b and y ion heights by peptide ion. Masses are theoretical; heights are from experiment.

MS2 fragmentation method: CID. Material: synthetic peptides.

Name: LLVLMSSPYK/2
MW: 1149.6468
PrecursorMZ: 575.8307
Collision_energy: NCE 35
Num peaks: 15
227.175 40 b2
310.176 2 y2
326.244 33 b3
407.229 21 y3
439.328 22 b4
462.747 11 y8^2
494.261 54 y4
581.293 8 y5
657.400 30 b6
712.333 60 y6
744.432 7 b7
825.417 71 y7
924.486 100 y8
1004.549 4 b9
1037.570 2 y9

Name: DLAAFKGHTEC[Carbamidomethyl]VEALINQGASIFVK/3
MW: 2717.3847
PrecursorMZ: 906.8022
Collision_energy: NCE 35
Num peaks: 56
300.155 6 b3
323.682 2 b6^2
371.193 9 b4
393.250 14 y3
420.722 2 b8^2
425.245 2 y8^2
471.246 3 b9^2
482.267 3 y9^2
506.334 8 y4
518.261 11 b5
535.767 5 b10^2
593.366 24 y5
615.782 5 b11^2
630.869 5 y12^2
646.356 8 b6
664.403 9 y6
665.316 12 b12^2
695.390 5 y13^2
703.377 6 b7
721.424 38 y7
729.838 17 b13^2
744.925 5 y14^2
765.356 42 b14^2
821.898 100 b15^2
824.940 15 y15^2
840.436 14 b8
849.483 42 y8
878.440 53 b16^2
889.461 38 y16^2
935.462 21 b17^2
941.484 8 b9
963.526 74 y9
999.491 53 b18^2
1008.515 6 y18^2
1028.002 17 b19^2
1037.025 15 y19^2
1063.520 27 b20^2
1070.526 11 b10
1076.610 58 y10
1101.073 12 y20^2
1107.036 15 b21^2
1163.578 52 b22^2
1174.607 12 y21^2
1189.694 23 y11
1210.126 8 y22^2
1230.557 18 b11
1237.113 24 b23^2
1245.644 11 y23^2
1260.731 12 y12
1286.647 48 b24^2
1329.626 5 b12
1389.774 8 y13
1458.668 2 b13
1488.842 3 y14
1529.705 3 b14
1642.789 3 b15

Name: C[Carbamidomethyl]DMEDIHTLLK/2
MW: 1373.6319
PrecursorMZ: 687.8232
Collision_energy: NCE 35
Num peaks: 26
260.197 15 y2
276.065 38 b2
373.281 16 y3
407.105 43 b3
420.253 3 y7^2
451.163 1 b7^2
474.329 58 y4
484.774 7 y8^2
501.686 3 b8^2
536.148 22 b4
550.294 100 y9^2
558.228 8 b9^2
607.808 11 y10^2
611.388 82 y5
614.770 5 b10^2
651.175 38 b5
724.472 53 y6
764.259 16 b6
839.499 86 y7
901.318 40 b7
968.541 81 y8
1002.366 20 b8
1099.582 72 y9
1115.450 28 b9
1214.609 6 y10
1228.534 46 b10

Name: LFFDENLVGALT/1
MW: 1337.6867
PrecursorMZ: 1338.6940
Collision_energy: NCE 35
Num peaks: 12
523.255 2 b4
652.298 2 b5
766.341 4 b6
816.446 1 y8
879.425 8 b7
931.473 2 y9
978.493 16 b8
1035.515 5 b9
1078.542 5 y10
1106.552 61 b10
1219.636 100 b11
1225.610 3 y11

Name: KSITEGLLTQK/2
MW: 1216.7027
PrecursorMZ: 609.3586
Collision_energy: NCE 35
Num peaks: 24
216.134 5 b2
275.171 6 y2
329.218 8 b3
376.219 26 y3
394.729 3 y7^2
421.753 2 b8^2
430.266 4 b4
472.277 4 b9^2
489.303 18 y4
501.795 3 y9^2
536.306 3 b10^2
545.311 2 y10^2
559.309 16 b5
602.387 5 y5
616.330 1 b6
659.409 50 y6
729.414 17 b7
788.451 28 y7
842.498 28 b8
889.499 64 y8
943.546 17 b9
1002.583 38 y9
1071.604 35 b10
1089.615 100 y10